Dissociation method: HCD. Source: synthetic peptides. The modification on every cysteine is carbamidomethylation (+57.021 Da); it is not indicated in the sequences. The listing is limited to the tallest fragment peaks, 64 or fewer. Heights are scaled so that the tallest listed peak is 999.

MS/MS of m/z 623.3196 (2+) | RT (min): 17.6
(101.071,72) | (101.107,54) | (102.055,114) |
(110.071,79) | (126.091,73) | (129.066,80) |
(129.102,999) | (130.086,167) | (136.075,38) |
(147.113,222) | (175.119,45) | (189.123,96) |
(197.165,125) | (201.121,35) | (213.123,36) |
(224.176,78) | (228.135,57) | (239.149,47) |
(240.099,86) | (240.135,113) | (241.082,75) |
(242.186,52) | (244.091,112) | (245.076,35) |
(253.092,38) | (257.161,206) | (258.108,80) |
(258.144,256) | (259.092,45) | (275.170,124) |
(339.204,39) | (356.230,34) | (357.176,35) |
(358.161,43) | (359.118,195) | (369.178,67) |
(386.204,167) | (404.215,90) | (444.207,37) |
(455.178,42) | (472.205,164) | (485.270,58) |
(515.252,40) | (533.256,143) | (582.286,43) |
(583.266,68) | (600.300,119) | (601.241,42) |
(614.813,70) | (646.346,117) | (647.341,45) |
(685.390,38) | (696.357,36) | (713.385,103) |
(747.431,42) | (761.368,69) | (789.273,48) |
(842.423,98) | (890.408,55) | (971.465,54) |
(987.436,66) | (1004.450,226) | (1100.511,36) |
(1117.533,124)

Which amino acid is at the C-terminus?
Lysine (K)

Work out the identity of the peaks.
mz,ion
147.113,y1
275.170,y2
404.215,y3
533.256,y4
646.346,y5
761.368,y6
890.408,y7
1004.450,y8
1117.533,y9
242.186,b2
356.230,b3
485.270,b4
600.300,b5
713.385,b6
842.423,b7
971.465,b8
129.102,y1-H2O
130.086,y1-NH3
257.161,y2-H2O
258.144,y2-NH3
386.204,y3-H2O
515.252,y4-H2O
987.436,y8-NH3
1100.511,y9-NH3
224.176,b2-H2O
339.204,b3-NH3
582.286,b5-H2O
583.266,b5-NH3
696.357,b6-NH3
101.107,a1
685.390,a6
614.813,p-NH3^2+
228.135,int LN
240.099,int EQ-H2O
241.082,int EE-H2O
244.091,int NE
245.076,int ED
258.108,int EQ
259.092,int EE
357.176,int LNE
358.161,int EDI
359.118,int NED
472.205,int LNED
101.071,imm Q
102.055,imm E

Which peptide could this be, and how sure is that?
KLNEDIEEQK
Match probability: 0.99
Not ruled out: n/a

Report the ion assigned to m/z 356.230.
The peak at m/z 356.230 is b3: the first 3 residues (KLN), charge 1+.